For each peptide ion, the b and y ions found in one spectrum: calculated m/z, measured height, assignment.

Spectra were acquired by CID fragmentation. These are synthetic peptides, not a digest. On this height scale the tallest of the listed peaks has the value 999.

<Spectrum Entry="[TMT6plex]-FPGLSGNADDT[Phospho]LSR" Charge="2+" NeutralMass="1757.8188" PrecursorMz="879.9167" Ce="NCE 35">
<mz>262.151 375.235 377.239 474.291 486.195 514.706 531.313 556.249 558.222 614.764 643.275 644.397 671.276 691.801 731.429 786.303 788.450 857.340 902.493 971.383 973.530 1028.404 1088.557 1115.437 1203.584 1228.521 1285.542 1382.595 1384.598 1497.682 1584.714</mz>
<intensity>30 130 470 50 20 20 30 70 30 30 100 120 150 130 220 999 90 280 80 20 120 50 509 60 320 30 250 310 110 20 70</intensity>
<annotation>"y2+" "y3+" "b1+" "b2+" "y8++" "y9++" "b3+" "y4+" "y10++" "y11++" "y12++" "b4+" "y5+" "y13++" "b5+" "y6+" "b6+" "y7+" "b7+" "y8+" "b8+" "y9+" "b9+" "y10+" "b10+" "y11+" "y12+" "y13+" "b11+" "b12+" "b13+"</annotation>
</Spectrum>

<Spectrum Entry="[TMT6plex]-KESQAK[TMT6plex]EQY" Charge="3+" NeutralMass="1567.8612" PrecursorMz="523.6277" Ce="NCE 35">
<mz>182.081 244.158 287.674 310.140 351.703 358.265 387.221 398.724 434.242 439.182 487.308 498.272 541.788 565.850 574.340 630.372 694.401 702.398 773.435 796.440 867.477</mz>
<intensity>78 39 59 137 78 20 274 39 176 118 216 157 118 960 78 999 392 98 20 118 98</intensity>
<annotation>"y1+" "b2++" "b3++" "y2+" "b4++" "b1+" "b5++" "y4++" "y5++" "y3+" "b2+" "y6++" "y7++" "b6++" "b3+" "b7++" "b8++" "b4+" "b5+" "y4+" "y5+"</annotation>
</Spectrum>

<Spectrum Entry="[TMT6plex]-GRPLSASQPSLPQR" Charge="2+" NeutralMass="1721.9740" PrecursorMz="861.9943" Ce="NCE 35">
<mz>287.192 400.230 443.293 449.769 513.314 513.798 540.346 562.325 592.325 600.346 605.841 640.852 653.430 662.383 697.399 710.909 718.902 774.938 811.499 825.458 898.531 912.490 983.527 1026.589 1070.559 1123.642 1183.643 1210.674 1280.696 1323.758 1420.811 1548.870</mz>
<intensity>30 150 230 20 60 30 10 10 30 20 110 20 70 220 240 40 50 240 60 100 40 80 70 270 90 10 40 90 999 539 10 270</intensity>
<annotation>"b1+" "y3+" "b2+" "b7++" "y4+" "b8++" "b3+" "b9++" "y11++" "y5+" "b10++" "y12++" "b4+" "b11++" "y6+" "b12++" "y13++" "b13++" "b6+" "y7+" "b7+" "y8+" "y9+" "b8+" "y10+" "b9+" "y11+" "b10+" "y12+" "b11+" "b12+" "b13+"</annotation>
</Spectrum>

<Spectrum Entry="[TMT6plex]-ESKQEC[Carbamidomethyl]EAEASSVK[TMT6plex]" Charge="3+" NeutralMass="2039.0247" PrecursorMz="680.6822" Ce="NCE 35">
<mz>351.703 359.213 360.726 376.276 416.224 446.245 460.766 475.344 496.239 525.287 560.761 562.376 574.340 596.279 605.303 649.408 660.801 669.824 696.319 702.398 720.445 733.853 739.835 783.351 797.901 831.441 832.885 841.417 849.488 920.525 991.472 1049.568 1120.514 1191.551</mz>
<intensity>10 30 40 859 30 10 10 639 20 20 110 470 80 270 40 889 999 50 470 100 370 30 470 280 20 80 330 40 150 50 30 10 30 20</intensity>
<annotation>"b4++" "b1+" "y5++" "y1+" "b5++" "b2+" "y7++" "y2+" "b6++" "y8++" "b7++" "y3+" "b3+" "b8++" "y9++" "y4+" "b9++" "y10++" "b10++" "b4+" "y5+" "y11++" "b11++" "b12++" "y12++" "b5+" "b13++" "y13++" "y6+" "y7+" "b6+" "y8+" "b7+" "b8+"</annotation>
</Spectrum>

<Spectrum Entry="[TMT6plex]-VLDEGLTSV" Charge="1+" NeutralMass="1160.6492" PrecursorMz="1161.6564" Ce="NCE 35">
<mz>329.239 442.323 557.350 686.392 743.414 833.425 856.498 957.545 1044.578</mz>
<intensity>40 130 919 460 440 60 999 879 470</intensity>
<annotation>"b1+" "b2+" "b3+" "b4+" "b5+" "y8+" "b6+" "b7+" "b8+"</annotation>
</Spectrum>

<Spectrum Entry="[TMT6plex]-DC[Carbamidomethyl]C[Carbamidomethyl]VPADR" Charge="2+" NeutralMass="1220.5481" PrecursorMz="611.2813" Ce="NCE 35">
<mz>175.119 290.146 345.197 458.236 505.228 557.304 665.258 717.335 764.327 861.380 877.365 932.417 1047.444</mz>
<intensity>110 10 290 290 60 100 320 80 899 20 440 110 999</intensity>
<annotation>"y1+" "y2+" "b1+" "y4+" "b2+" "y5+" "b3+" "y6+" "b4+" "b5+" "y7+" "b6+" "b7+"</annotation>
</Spectrum>

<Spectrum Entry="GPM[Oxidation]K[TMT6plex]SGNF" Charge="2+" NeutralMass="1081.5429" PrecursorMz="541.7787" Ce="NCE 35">
<mz>166.086 280.129 302.117 330.191 337.151 373.707 402.218 424.183 459.239 464.742 513.268 659.375 746.407 781.441 803.428 928.476</mz>
<intensity>37 296 370 518 111 555 407 370 703 148 333 999 444 666 592 185</intensity>
<annotation>"y1+" "y2+" "b3+" "b4++" "y3+" "b5++" "b6++" "y4+" "b7++" "y6++" "y7++" "b4+" "b5+" "y5+" "b6+" "y6+"</annotation>
</Spectrum>